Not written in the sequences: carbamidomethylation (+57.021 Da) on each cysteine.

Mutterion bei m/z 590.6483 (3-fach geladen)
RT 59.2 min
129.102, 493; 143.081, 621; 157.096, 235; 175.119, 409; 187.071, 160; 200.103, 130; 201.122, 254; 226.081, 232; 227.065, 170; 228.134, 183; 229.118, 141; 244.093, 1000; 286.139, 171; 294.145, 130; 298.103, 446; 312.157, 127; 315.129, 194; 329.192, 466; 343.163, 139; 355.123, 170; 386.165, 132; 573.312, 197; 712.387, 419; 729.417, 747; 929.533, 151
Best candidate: AAQDAGVEVTVPFRPGR [90%]
Elemental formula: C77H124N24O24
Explained intensity: 62%
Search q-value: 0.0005
Residues whose order the peaks leave open: Q3-D4, A5-V9, T10-V11, P12-R14, P15-G16
Fragment annotation: y1 +R (175.119) | y3 +PG (329.192) | y6 +PFR (729.417) | y8 +TV (929.533) | b2 +AA (143.081) | b4 +QD (386.165) | y6-NH3 (712.387) | int AGV (228.134) | int DAG (244.093) | int GVE (286.139) | int AQD (315.129) | int DAGV (343.163)

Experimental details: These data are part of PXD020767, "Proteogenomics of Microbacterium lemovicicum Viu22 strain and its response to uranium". Material from Microbacterium sp. LEw-1055 was analysed. Sample details: strain: Viu22. Peptides were generated by digestion with trypsin. Spectrometer: Q Exactive HF.